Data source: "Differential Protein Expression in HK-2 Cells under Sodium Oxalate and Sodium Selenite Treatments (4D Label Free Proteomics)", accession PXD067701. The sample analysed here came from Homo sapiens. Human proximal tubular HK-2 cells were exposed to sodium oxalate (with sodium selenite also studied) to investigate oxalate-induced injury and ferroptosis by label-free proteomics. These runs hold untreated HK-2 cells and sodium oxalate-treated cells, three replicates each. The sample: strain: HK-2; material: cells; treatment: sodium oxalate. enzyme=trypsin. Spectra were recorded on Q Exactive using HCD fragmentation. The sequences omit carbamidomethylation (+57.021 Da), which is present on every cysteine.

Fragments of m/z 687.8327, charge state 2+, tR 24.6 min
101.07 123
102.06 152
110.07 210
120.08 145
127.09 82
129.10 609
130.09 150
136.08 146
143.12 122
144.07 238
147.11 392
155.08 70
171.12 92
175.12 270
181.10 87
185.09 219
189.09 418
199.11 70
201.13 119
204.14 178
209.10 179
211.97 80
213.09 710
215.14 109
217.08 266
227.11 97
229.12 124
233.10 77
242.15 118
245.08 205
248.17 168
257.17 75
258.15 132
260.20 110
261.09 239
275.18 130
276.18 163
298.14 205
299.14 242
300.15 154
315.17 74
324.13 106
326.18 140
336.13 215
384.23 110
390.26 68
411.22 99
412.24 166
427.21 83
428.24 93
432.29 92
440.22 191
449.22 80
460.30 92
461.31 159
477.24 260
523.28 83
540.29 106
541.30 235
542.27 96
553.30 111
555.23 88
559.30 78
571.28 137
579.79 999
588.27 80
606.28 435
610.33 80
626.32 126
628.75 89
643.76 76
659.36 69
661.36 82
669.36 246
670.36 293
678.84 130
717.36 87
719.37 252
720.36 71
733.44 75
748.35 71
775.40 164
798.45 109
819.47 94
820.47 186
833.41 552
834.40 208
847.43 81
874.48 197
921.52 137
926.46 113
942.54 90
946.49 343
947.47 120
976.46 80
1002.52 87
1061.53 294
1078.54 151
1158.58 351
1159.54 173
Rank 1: DTPDINIEGSEGK
Confidence in the match: 0.99
Close rivals: none close
Formula: C56H91N15O25; Calculated mass: 1373.6311 Da; Precursor mass error: +14.4 ppm; Share of listed intensity explained: 37%; Cleavages seen: 9 of 12; From protein: Neuroblast differentiation-associated protein AHNAK (AHNAK, Q09666); Position in protein: 3715-3727; Protein's organism: Homo sapiens; Cleavage: one end was not made by the enzyme
Annotated peaks:
* 147.11 = y1
* 204.14 = y2
* 477.24 = y5
* 606.28 = y6
* 719.37 = y7
* 833.41 = y8
* 946.49 = y9
* 1061.53 = y10
* 1158.58 = y11
* 579.79 = y11²⁺
* 217.08 = b2
* 129.10 = y1-H2O
* 130.09 = y1-NH3
* 588.27 = y6-H2O
* 571.28 = y11-NH3²⁺
* 189.09 = a2
* 326.18 = internal-PDI
* 440.22 = internal-PDIN
* 553.30 = internal-PDINI
* 102.06 = imm(E)